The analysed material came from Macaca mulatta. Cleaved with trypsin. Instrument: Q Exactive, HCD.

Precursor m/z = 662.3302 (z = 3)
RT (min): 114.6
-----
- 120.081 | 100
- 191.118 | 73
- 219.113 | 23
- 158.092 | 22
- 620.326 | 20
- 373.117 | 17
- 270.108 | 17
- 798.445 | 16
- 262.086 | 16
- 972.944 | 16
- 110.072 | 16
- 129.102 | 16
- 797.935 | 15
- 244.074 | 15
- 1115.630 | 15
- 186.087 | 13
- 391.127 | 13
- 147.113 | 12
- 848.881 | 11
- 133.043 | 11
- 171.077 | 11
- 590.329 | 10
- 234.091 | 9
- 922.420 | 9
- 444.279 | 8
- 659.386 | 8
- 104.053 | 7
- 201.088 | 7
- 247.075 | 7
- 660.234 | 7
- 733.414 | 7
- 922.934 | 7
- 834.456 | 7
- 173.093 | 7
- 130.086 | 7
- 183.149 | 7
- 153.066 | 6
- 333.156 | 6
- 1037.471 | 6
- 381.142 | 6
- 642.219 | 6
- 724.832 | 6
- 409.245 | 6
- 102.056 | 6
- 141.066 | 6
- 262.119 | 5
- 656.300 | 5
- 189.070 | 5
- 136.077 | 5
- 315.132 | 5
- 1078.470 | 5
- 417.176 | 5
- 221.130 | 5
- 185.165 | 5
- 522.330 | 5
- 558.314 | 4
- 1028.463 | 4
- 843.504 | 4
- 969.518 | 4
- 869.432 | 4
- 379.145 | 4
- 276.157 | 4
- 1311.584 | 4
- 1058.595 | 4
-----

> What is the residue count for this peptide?
19 residues long.

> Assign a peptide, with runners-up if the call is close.
C[+57.0215]TEPGDPLGGSAAIHLYVK 99%

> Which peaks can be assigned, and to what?
102.056 imm. E | 110.072 imm. H | 129.102 y1-H2O | 130.086 y1-NH3 | 133.043 a1 | 136.077 imm. Y | 147.113 y1 | 234.091 a2 | 244.074 b2-H2O | 262.086 b2 | 270.108 int PGD | 373.117 b3-H2O | 391.127 b3 | 409.245 y3 | 522.330 y4 | 558.314 y11++ | 642.219 b6-H2O | 659.386 y5 | 660.234 b6 | 797.935 y16++ | 843.504 y7 | 1058.595 y10 | 1115.630 y11

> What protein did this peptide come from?
Macrophage colony-stimulating factor 1 receptor (EGK_17019, G7MVL9), residues 163 to 181; the same sequence is also encoded elsewhere (other genes: 1).

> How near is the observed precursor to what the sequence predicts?
The calculated m/z is 662.3314, so the error is -1.8 ppm.